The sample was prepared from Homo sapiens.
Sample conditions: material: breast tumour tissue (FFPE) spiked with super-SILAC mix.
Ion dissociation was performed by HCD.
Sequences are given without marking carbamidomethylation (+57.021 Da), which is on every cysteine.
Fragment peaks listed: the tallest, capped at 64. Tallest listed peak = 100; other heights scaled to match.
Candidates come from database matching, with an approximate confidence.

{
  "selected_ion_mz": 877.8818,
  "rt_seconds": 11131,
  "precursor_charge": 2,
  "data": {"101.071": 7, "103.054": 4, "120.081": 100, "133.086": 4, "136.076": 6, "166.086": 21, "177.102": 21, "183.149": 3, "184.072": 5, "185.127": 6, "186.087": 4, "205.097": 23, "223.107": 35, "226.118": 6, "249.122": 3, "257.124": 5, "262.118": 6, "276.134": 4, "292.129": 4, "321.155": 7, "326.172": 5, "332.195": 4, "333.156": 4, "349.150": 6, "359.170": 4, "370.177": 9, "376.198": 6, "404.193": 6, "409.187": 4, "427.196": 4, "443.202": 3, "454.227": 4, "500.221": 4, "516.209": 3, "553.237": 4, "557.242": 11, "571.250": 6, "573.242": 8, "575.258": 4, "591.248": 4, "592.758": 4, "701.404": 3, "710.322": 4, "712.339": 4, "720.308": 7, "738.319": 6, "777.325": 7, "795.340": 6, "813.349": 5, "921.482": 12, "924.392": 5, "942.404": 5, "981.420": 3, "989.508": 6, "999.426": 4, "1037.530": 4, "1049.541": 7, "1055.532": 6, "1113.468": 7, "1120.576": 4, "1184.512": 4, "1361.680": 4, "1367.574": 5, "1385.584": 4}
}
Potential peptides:
1. FGAGAGGGYGFGGGAGSGFGF | high, 99%
Mods: none
Chemical formula: C81H103N21O24
Error: +0.3 ppm
Bonds covered: 15 of 20
Neutral mass: 1753.749 Da
Stretches of unproven order: F1-G2, G16-S17
Ion assignments:
F immonium	120.081
Y immonium	136.076
y1	166.086
a2	177.102
int(GAG)	186.087
b2	205.097
y2	223.107
int(GAGA)	257.124
int(GFG)	262.118
b3	276.134
int(SGF)	292.129
b4	333.156
int(GSGF)	349.150
y3	370.177
a5	376.198
b5	404.193
y4-H2O	409.187
y4	427.196
b6-H2O	443.202
b7-H2O	500.221
y6-H2O	553.237
b8-H2O	557.242
y6	571.250
b8	575.258
a9	710.322
b9-H2O	720.308
b9	738.319
b10-H2O	777.325
b10	795.340
y10	813.349
b11-H2O	924.392
b11	942.404
b12-H2O	981.420
b12	999.426
b14	1113.468
b15	1184.512
b18-H2O	1367.574
b18	1385.584